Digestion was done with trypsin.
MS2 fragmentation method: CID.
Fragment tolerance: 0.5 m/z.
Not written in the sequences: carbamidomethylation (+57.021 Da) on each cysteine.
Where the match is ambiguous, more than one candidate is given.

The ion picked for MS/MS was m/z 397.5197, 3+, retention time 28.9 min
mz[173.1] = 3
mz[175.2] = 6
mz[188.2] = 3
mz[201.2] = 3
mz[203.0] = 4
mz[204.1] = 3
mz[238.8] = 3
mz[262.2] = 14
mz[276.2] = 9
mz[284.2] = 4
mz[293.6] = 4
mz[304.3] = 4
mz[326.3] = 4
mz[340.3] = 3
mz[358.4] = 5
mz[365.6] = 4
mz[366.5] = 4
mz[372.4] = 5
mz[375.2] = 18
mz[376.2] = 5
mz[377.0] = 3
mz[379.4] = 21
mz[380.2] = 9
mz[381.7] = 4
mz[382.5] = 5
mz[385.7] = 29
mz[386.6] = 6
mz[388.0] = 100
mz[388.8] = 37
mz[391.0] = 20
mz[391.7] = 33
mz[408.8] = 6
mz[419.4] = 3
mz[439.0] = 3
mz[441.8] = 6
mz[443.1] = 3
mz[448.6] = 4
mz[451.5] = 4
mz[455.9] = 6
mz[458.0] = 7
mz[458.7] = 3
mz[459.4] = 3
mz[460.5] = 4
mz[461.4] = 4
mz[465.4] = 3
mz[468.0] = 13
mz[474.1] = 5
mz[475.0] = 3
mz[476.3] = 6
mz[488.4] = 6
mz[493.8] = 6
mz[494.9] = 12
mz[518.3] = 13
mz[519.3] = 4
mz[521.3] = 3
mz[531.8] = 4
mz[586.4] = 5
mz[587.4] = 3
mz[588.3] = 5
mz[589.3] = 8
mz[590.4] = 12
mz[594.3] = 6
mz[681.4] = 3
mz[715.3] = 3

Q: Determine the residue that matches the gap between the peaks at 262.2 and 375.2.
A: gap=113.0; residue=leucine or isoleucine (L/I); residue mass=113.1

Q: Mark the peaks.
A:
mz,ion
175.2,y1
262.2,y2
375.2,y3
376.2,y3 13C
391.7,p-H2O^3
476.3,y4
586.4,b5
715.3,b6

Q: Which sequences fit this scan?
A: FEHGDETLSR, high, 99%

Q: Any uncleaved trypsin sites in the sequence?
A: Missed cleavages: none.

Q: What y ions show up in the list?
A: y1, y2, y3 and y4.

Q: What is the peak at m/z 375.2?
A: The ion at m/z 375.2 is y3, corresponding to the last 3 residues (LSR), charge 1+.